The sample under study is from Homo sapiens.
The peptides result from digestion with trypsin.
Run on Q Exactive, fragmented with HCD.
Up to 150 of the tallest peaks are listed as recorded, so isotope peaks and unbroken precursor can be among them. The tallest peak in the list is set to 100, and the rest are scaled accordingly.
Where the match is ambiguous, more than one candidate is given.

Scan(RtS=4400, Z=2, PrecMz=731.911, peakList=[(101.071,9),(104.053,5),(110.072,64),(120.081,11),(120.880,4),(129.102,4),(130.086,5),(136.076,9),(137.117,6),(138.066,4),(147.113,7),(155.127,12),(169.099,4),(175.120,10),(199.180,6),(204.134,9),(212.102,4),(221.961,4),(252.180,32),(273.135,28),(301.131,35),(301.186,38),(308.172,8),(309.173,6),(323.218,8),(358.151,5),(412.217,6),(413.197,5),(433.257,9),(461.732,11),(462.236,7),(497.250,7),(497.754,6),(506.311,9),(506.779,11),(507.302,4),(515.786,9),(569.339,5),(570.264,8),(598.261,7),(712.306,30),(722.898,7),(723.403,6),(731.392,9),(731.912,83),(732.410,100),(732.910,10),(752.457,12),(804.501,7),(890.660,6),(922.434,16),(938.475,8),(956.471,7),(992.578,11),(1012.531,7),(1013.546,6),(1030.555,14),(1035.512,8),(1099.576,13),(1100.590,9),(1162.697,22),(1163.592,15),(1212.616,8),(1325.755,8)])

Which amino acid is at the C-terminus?
K, lysine.

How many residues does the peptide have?
Number of residues: 14.

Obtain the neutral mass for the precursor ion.
Evaluating 2 × (m/z − 1.00728) gives 1461.807 Da.

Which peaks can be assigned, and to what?
155.127 is y1, 252.180 is y2, 323.218 is y3, 804.501 is y8, 992.578 is y10, 1162.697 is y12, 1325.755 is y13, 301.131 is b2, 358.151 is b3, 956.471 is b9, 137.117 is y1-H2O, 938.475 is b9-H2O, 273.135 is a2, 722.898 is precursor-H2O²⁺, 731.912 is precursor²⁺, 169.099 is internal AP, 110.072 is imm. H, 136.076 is imm. Y, 723.403 is precursor-H2O²⁺ iso1, 732.410 is precursor²⁺ iso1, 732.910 is precursor²⁺ iso2

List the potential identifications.
HYGITSPISLAAPK[Label:13C(6)15N(2)]
Confidence in the match: 0.99
Not ruled out: n/a

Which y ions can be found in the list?
y1, y2, y3, y8, y10, y12 and y13.

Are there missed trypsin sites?
No missed cleavages.

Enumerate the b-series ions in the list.
b2, b3 and b9.

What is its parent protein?
Poly(A) polymerase alpha (PAPOLA, P51003), residues 19 to 32.